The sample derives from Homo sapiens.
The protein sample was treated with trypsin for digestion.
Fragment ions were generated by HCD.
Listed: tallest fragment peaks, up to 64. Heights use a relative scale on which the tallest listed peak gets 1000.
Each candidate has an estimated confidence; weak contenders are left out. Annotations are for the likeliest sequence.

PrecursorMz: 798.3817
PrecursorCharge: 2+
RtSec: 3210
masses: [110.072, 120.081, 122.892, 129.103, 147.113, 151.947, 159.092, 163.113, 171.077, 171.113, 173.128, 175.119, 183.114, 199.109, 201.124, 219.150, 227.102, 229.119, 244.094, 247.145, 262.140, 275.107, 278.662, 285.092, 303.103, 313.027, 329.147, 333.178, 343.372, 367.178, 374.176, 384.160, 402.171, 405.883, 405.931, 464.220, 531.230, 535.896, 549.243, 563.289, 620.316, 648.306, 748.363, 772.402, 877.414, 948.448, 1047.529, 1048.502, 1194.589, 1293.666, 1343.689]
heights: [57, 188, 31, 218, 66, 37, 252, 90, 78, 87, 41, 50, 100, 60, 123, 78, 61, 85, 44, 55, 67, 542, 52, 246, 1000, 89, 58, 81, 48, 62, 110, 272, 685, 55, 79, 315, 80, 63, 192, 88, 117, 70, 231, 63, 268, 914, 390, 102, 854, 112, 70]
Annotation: 303.103 is b2, 948.448 is y9, 1194.589 is y11, 402.171 is b3, 275.107 is a2, 1047.529 is y10, 464.220 is y4, 384.160 is b3-H2O, 877.414 is y8, 285.092 is b2-H2O, 748.363 is y7, 129.103 is y1-H2O, 549.243 is b4, 120.081 is immonium F, 620.316 is y6, 1293.666 is y12, 374.176 is a3, 563.289 is y5, 171.113 is internal VA, 333.178 is y3, 531.230 is b4-H2O, 219.150 is internal VF-CO, 648.306 is b5, 262.140 is y2, 147.113 is y1, 329.147 is internal AEQ, 247.145 is internal VF
Possible sequences: {"[+42.0106]-EMVFVAEQGVMADK": 0.99}
PTMs: acetylation on the N-terminus
Formula: C69H110N16O23S2
Theoretical neutral mass: 1594.7371 Da
Precursor error: +7.3 ppm
Intensity explained: 80%
From protein: SH3 domain-binding protein 5-like (SH3BP5L, Q7L8J4)
Residues: 149-162
Protein's organism: Homo sapiens
Precursor neutral mass: 1594.749 Da
Stretches of unproven order: E1-M2